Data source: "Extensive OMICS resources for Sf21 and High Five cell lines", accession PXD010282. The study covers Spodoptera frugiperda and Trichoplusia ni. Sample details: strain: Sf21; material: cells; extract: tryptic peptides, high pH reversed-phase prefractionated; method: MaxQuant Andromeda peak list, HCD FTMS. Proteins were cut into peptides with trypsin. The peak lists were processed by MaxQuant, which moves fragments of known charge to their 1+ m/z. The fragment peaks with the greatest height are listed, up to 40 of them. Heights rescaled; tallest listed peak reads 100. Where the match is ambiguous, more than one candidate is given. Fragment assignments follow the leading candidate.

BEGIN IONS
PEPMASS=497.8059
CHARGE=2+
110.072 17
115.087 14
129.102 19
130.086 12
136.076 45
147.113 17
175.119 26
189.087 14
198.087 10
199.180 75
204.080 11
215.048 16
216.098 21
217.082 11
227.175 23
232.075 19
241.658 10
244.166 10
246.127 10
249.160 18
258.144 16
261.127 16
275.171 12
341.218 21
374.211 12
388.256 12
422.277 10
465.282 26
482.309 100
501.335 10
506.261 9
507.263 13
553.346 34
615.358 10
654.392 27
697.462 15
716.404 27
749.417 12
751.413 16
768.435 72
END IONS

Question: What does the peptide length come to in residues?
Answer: Peptide length = 9 residues.

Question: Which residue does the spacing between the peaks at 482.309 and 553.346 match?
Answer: The gap is 71.037, which matches alanine (A), residue mass 71.037.

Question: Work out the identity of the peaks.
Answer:
| m/z | ion |
|---|---|
| 175.119 | y1 |
| 482.309 | y4 |
| 241.658 | y4++ |
| 553.346 | y5 |
| 654.392 | y6 |
| 768.435 | y7 |
| 227.175 | b2 |
| 341.218 | b3 |
| 465.282 | y4-NH3 |
| 751.413 | y7-NH3 |
| 199.180 | a2 |
| 198.087 | int NT-H2O |
| 216.098 | int NT |

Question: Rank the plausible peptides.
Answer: LLNTAPPLR
Chance of being right: 0.99

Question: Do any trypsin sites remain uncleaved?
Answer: It has none.

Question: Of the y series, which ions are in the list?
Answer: y1, y4, y5, y6 and y7.

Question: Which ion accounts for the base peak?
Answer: m/z: 482.309 | Ion: y4 | Description: the last 4 residues (PPLR), charge 1+

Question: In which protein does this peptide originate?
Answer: Nucleoporin NUP188 (LOC118272324, A0A9R0EM54, Spodoptera frugiperda), residues 178 to 186 (shared; other genes: 1).